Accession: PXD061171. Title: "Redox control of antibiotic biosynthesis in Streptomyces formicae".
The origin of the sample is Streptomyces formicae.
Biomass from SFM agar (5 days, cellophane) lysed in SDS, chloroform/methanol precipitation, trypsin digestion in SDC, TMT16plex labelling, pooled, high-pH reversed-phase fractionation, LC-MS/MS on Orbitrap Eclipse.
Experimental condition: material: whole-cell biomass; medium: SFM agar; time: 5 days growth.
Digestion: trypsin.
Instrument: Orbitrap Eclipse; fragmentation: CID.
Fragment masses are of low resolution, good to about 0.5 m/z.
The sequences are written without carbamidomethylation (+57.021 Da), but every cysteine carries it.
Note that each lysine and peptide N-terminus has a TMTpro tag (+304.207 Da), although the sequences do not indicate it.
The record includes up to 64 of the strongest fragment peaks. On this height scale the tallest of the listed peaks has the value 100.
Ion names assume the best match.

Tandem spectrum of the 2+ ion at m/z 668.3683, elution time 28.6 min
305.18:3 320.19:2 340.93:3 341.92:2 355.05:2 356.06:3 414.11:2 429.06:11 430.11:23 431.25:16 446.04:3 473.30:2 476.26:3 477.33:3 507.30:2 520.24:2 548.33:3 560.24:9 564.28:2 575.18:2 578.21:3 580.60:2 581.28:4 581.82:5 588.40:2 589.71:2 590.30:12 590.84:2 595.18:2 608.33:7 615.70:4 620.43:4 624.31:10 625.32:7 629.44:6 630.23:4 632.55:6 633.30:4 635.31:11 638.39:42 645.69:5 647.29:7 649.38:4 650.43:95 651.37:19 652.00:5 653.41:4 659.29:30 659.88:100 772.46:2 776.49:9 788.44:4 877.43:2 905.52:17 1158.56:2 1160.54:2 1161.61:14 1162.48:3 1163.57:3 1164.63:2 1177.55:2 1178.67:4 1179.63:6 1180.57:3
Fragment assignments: 659.29 = p-H2O(2+), 905.52 = b5, 431.25 = y4, 1161.61 = b8, 560.24 = y5, 776.49 = b4, 647.29 = b3, 629.44 = b3-H2O, 788.44 = y7, 548.33 = b2, 1162.48 = b8+i
Peptide call: SRVEEAANR
Assignment confidence: secure, 98%
Mods: only the fixed ones | Chemical formula: C48[13C]7H95N17[15N]2O19 | Calculated mass: 1334.7227 Da | Precursor mass error: -0.5 ppm | Intensity explained: 20% | Bonds covered: 5 of 8 | Species: Streptomyces formicae | Measured neutral mass: 1334.722 Da | Residues the ladder does not order: S1-R2, A6-N8